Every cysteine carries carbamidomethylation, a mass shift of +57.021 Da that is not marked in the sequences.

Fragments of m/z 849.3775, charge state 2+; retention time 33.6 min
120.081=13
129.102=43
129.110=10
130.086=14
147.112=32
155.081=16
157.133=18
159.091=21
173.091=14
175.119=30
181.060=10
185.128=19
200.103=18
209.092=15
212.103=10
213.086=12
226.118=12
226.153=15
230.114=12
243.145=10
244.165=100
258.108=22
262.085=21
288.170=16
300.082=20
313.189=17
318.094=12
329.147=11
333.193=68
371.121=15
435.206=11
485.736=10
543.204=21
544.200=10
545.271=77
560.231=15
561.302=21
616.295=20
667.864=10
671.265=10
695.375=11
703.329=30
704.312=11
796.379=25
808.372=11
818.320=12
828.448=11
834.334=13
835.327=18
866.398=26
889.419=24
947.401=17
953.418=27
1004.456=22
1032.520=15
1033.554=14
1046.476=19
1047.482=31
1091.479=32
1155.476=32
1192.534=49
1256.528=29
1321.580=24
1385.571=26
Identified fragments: 120.081 is imm F, 157.133 is a2, 175.119 is y1, 185.128 is b2, 313.189 is b3, 329.147 is internal AQE, 616.295 is y4, 703.329 is y5, 866.398 is y6, 889.419 is y7-CH4SO, 953.418 is y7, 1004.456 is y8-CH4SO, 1091.479 is y9-CH4SO, 1155.476 is y9, 1192.534 is y10-CH4SO, 1256.528 is y10, 1321.580 is y11-CH4SO, 1385.571 is y11
Top hit: IAQETSDSYSFFM[Oxidation]R
Estimated confidence: 99%
Runners-up: none found
Mass error: +0.1 ppm
Intensity explained: 33%
Bonds covered: 9 of 13
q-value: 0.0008
Observed mass: 1696.740 Da

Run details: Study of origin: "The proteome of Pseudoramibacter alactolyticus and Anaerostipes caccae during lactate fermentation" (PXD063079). The study covers Anaerostipes caccae and Pseudoramibacter alactolyticus. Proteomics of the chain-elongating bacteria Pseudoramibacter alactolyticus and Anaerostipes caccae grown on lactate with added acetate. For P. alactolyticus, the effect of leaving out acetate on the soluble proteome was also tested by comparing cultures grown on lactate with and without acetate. The sample: material: cells; time: mid-exponential phase. Protease: trypsin. Spectra were recorded on Q Exactive using HCD fragmentation.